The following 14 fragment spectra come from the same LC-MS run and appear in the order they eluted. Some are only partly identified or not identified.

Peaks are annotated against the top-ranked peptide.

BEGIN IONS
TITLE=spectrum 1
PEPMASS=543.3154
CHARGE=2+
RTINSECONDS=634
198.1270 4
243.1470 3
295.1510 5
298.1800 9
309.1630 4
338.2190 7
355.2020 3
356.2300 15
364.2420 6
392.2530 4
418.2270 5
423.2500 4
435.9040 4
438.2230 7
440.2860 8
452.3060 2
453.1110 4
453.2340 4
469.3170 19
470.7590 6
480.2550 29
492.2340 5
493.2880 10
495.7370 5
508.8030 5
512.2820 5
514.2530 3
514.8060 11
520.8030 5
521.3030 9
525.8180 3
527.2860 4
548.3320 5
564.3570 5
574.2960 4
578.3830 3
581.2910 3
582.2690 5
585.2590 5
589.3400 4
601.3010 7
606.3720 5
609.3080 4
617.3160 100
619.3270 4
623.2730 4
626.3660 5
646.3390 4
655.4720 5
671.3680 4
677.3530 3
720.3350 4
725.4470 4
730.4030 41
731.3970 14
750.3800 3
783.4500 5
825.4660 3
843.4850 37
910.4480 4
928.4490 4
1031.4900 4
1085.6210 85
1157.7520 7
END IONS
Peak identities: 480.2550 y4; 617.3160 y5; 309.1630 y5(2+); 730.4030 y6; 843.4850 y7; 514.8060 y8(2+); 243.1470 b2; 356.2300 b3; 469.3170 b4; 606.3720 b5; 825.4660 y7-18; 338.2190 b3-18; 589.3400 b5-17; 578.3830 a5; 1085.6210 precursor
Putative peptide: GK(+57.02)IIHFGTR, probability 0.65

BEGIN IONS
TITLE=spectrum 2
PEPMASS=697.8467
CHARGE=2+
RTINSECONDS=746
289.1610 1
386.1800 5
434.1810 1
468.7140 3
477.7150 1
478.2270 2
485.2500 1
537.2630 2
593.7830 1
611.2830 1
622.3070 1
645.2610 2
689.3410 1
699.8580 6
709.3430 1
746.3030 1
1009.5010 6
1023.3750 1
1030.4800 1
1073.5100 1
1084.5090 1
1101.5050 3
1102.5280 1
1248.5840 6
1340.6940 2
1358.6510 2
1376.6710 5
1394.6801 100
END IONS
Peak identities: 1009.5010 y9; 386.1800 b3; 485.2500 b4; 622.3070 b5; 709.3430 b6; 477.7150 b9(2+); 1101.5050 b10; 1248.5840 b11; 468.7140 b9-18(2+); 1073.5100 a10; 689.3410 precursor-17(2+); 1394.6801 precursor
Putative peptide: NRN(+0.98)VHSGSTFFK, probability 0.85 or N(+0.98)RNVHSGSTFFK, probability 0.10
The site of the modification is ambiguous.
Molecular formula: C61H91N19O19
Error: +3.6 ppm
Intensity explained: 81%
Protein: Inter-alpha-trypsin inhibitor heavy chain H4 (ITIH4, Q14624)
Residues: 615-626
Species: Homo sapiens
Residues whose order the peaks leave open: N1-N3, G7-T9

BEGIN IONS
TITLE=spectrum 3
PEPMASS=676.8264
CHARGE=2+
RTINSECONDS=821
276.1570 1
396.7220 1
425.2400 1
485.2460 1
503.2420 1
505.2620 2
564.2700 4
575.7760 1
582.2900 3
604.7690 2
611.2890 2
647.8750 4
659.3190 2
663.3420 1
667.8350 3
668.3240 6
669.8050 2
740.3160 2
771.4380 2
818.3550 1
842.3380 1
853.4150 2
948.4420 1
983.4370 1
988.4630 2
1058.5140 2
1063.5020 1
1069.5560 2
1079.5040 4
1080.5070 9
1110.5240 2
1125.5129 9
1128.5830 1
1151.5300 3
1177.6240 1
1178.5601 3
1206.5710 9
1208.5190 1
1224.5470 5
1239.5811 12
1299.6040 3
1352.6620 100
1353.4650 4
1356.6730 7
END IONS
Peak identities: 276.1570 y2; 818.3550 y6; 988.4630 y8; 1125.5129 y9; 1239.5811 y10; 948.4420 b8; 611.2890 y10-18(2+); 668.3240 precursor-17(2+)
Putative peptide: INHGILYDEEK + a sodium ion in place of a proton (+21.982 Da) (site open), probability 0.90

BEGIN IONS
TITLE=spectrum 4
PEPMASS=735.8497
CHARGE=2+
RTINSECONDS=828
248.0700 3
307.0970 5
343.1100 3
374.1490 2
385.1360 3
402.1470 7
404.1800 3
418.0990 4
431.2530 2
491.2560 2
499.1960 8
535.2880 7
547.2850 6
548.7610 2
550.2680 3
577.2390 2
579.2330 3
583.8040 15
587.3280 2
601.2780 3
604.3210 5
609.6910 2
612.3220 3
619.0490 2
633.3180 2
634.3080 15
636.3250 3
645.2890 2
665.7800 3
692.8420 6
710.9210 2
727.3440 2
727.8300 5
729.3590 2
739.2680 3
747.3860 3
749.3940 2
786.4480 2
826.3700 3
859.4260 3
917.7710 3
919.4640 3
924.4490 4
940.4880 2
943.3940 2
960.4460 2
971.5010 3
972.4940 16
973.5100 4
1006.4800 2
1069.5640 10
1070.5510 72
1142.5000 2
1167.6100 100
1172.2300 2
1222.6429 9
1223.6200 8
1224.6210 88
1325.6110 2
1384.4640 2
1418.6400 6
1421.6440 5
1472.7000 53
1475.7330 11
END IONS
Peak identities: 634.3080 y6; 747.3860 y7; 972.4940 y9; 1069.5640 y10; 535.2880 y10(2+); 583.8040 y11(2+); 1223.6200 y12; 612.3220 y12(2+); 248.0700 b2; 402.1470 b4; 499.1960 b5; 374.1490 a4; 727.3440 precursor-17(2+)
Putative peptide: SC(+57.02)GPPPQLSN(+0.98)GEVK, probability 0.55

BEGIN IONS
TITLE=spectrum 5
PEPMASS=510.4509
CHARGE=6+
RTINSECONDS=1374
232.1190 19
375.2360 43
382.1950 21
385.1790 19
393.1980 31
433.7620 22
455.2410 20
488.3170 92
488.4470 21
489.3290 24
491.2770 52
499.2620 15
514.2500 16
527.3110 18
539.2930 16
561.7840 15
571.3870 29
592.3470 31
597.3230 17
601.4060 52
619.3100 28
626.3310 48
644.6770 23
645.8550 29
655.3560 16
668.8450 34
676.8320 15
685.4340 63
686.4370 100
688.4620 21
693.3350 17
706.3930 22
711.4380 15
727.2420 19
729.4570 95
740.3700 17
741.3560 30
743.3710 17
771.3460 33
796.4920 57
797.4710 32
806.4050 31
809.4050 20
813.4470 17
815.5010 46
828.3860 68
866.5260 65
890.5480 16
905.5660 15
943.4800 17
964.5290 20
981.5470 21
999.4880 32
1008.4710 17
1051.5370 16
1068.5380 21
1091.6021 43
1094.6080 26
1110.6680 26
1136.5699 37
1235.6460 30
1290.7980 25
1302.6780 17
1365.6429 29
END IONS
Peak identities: 375.2360 y3; 488.3170 y4; 601.4060 y5; 729.4570 y6; 866.5260 y7; 433.7620 y7(2+); 981.5470 y8; 491.2770 y8(2+); 711.4380 y6-18; 964.5290 y8-17; 1235.6460 b12-18; 597.3230 PDATLV internal
Putative peptide: VSDIRPGSDPTKPDATLVVKN(+0.98)HQLIVTR, probability 0.55

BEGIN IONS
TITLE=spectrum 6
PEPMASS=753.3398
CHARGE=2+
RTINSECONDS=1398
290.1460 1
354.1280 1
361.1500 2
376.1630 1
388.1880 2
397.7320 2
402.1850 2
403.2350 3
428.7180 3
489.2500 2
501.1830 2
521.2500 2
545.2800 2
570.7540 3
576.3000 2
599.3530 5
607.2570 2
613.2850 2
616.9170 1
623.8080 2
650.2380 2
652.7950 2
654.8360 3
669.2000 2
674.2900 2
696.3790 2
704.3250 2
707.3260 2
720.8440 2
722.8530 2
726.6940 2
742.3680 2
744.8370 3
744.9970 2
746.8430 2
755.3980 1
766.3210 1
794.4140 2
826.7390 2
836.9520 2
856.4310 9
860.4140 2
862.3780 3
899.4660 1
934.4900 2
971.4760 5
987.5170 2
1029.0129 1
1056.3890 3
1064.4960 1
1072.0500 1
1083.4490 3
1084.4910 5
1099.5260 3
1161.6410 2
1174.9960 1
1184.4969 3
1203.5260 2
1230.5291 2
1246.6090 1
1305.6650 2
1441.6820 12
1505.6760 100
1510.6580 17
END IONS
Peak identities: 290.1460 y2; 403.2350 y3; 599.3530 y5; 856.4310 y7; 428.7180 y7(2+); 971.4760 y8; 1099.5260 y9; 1246.6090 y10; 623.8080 y10(2+); 650.2380 b6; 742.3680 y6-17; 744.8370 precursor-17(2+); 1505.6760 precursor
Putative peptide: DGSFQDPC(+57.02)PVLDR, probability 0.85
Molecular formula: C63H96N18O23S
Error: +2.3 ppm
Intensity explained: 53%
Protein: Complement C4-A (C4A, P0C0L4)
Residues: 1114-1126
Species: Homo sapiens
Termini: one end was not made by the enzyme
Residues whose order the peaks leave open: D1-S3, P7-C8, P9-V10, D12-R13

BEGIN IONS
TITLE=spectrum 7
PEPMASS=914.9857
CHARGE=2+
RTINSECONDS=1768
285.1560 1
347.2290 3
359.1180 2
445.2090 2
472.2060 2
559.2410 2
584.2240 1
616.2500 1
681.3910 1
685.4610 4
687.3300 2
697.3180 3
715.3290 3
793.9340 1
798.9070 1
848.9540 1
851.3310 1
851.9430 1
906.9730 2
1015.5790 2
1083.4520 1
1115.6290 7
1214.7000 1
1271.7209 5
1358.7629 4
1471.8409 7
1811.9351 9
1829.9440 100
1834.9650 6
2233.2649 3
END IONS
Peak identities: 347.2290 y3; 685.4610 y6; 1115.6290 y10; 1214.7000 y11; 1271.7209 y12; 1358.7629 y13; 1471.8409 y14; 793.9340 y15(2+); 848.9540 y17-18(2+); 697.3180 b8-17
Putative peptide: NGADLSGVTEEAPLKLSK, probability 0.90
Molecular formula: C78H133N21O29
Error: -0.5 ppm
Intensity explained: 21%
Protein: Alpha-1-antitrypsin (SERPINA1, P01009)
Residues: 338-355
Species: Homo sapiens
Termini: one end was not made by the enzyme
Residues whose order the peaks leave open: N1-A3, T9-A12, P13-K15, L16-K18

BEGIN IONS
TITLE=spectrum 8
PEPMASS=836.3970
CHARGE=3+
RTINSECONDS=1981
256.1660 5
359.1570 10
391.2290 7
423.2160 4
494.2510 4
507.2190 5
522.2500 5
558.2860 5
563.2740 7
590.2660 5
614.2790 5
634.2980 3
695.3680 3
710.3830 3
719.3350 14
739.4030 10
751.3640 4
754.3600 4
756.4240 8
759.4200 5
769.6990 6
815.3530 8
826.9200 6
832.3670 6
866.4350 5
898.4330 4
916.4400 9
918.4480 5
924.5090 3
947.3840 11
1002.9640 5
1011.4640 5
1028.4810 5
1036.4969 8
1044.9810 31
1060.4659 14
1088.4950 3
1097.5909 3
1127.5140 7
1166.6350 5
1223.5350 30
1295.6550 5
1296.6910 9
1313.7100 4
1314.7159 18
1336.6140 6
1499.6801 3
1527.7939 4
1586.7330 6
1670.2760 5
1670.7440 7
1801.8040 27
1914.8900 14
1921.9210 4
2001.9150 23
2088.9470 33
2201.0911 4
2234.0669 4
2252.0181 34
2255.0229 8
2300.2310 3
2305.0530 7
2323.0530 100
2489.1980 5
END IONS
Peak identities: 832.3670 y6; 947.3840 y7; 1060.4659 y8; 1223.5350 y9; 1336.6140 y10; 1499.6801 y11; 1801.8040 y14; 1914.8900 y15; 2001.9150 y16; 2088.9470 y17; 1044.9810 y17(2+); 2252.0181 y18; 2323.0530 y19; 256.1660 b3; 2305.0530 y19-18
Putative peptide: AIAYSSLSQSYLYIDW(+31.99)TDNHK, probability 0.90
Molecular formula: C113H163N27O38
Error: +1.6 ppm
Intensity explained: 55%
Protein: Complement C5 (C5, P01031)
Residues: 454-474
Species: Homo sapiens
Residues whose order the peaks leave open: A1-I2, S8-S10, W16-K21

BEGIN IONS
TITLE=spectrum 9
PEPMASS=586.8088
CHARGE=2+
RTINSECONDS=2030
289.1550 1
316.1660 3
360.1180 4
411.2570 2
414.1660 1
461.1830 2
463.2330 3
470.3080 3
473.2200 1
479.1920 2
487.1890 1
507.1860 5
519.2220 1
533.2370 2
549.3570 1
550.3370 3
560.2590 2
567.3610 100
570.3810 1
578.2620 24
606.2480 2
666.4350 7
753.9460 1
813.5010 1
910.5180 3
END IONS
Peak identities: 470.3080 y4; 567.3610 y5; 666.4350 y6; 813.5010 y7; 910.5180 y8; 360.1180 b3; 507.1860 b4; 606.2480 b5; 550.3370 y5-17; 479.1920 a4; 578.2620 a5
Putative peptide: DFD(-18.01)FVPPVVR, probability 0.65 or D(-18.01)FDFVPPVVR, probability 0.20
The site of the modification is ambiguous.
Protein: Complement C3 (C3, P01024)
Residues: 1245-1254
Species: Homo sapiens

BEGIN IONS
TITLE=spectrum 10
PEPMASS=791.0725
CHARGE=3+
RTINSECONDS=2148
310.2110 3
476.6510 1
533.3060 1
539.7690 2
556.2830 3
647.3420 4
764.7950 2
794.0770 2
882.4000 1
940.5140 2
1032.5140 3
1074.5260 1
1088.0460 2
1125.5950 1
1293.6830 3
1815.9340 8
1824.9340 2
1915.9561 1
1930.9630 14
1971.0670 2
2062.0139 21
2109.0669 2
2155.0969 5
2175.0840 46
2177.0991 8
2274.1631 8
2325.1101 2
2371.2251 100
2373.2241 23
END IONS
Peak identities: 1293.6830 y11; 647.3420 y11(2+); 1815.9340 y16; 1930.9630 y17; 2062.0139 y18; 2175.0840 y19; 1088.0460 y19(2+); 2274.1631 y20; 310.2110 b3; 556.2830 b5; 539.7690 b10(2+)
Putative peptide: PVLMDGIQSHPQKPFYTVGEK, probability 0.90
Molecular formula: C108H167N27O31S
Error: -3.6 ppm
Intensity explained: 42%
Protein: Complement component C7 (C7, P10643)
Residues: 634-654
Species: Homo sapiens
Termini: one end was not made by the enzyme
Residues whose order the peaks leave open: G6-H10, P11-K21

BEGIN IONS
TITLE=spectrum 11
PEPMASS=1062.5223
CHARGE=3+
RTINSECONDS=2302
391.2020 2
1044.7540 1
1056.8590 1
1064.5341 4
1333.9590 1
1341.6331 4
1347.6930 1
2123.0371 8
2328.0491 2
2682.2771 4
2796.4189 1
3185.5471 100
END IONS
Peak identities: 2328.0491 y20; 2682.2771 y23; 1341.6331 y23(2+); 391.2020 b3; 1056.8590 precursor-17(3+); 3185.5471 precursor
Putative peptide: YNILPEKEEFPFALGVQTLPQTC(+57.02)DEPK and a sodium ion in place of a proton (+21.982 Da), position not fixed by the fragments, probability 0.40

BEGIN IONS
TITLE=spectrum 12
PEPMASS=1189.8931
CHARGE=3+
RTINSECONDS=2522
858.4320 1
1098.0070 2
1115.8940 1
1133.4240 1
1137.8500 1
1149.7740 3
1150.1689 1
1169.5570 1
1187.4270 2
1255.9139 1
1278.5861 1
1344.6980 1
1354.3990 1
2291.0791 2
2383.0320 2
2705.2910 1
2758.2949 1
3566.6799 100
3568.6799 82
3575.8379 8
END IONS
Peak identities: 1098.0070 y19(2+); 1278.5861 y22(2+)
Putative peptide: HNVYINGITYTPVSSTN(+0.98)EKDMYSFLEDMGLK, probability 0.15 or HNVYIN(+0.98)GITYTPVSSTNEKDMYSFLEDMGLK, probability 0.15
The site of the modification is ambiguous.

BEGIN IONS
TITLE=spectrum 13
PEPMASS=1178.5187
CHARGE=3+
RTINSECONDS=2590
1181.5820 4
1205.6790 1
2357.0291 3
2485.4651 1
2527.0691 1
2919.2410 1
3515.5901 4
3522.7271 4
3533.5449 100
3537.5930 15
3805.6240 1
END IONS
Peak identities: 2527.0691 y23; 2919.2410 y26; 3533.5449 precursor
Putative peptide: TEN(+0.98)GVIYQTFC(+57.02)DMTSGGGGWTLVASVHENDMR, probability 0.50

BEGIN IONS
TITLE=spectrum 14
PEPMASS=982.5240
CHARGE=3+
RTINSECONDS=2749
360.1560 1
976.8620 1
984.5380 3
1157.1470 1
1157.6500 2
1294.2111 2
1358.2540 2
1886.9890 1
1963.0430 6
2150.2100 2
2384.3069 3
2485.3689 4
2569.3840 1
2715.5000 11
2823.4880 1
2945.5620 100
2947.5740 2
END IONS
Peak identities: 2150.2100 y19; 1157.1470 y20(2+); 2384.3069 y21; 2485.3689 y22; 2715.5000 y24; 1358.2540 y24(2+); 360.1560 b3; 1886.9890 b17; 2569.3840 y23-17; 976.8620 precursor-17(3+); 2945.5620 precursor; 1157.6500 y20(2+) M+1
Putative peptide: MVETTAYALLTSLNLKDINYVNPVIK with a sodium ion in place of a proton (+21.982 Da); the site is not settled, probability 0.40

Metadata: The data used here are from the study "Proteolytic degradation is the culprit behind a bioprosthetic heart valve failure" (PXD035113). Sample from Homo sapiens. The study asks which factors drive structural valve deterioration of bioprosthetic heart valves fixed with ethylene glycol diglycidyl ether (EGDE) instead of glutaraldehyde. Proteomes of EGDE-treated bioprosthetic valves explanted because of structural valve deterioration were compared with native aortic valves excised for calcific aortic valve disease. The digestion used trypsin. Acquisition was done on maXis.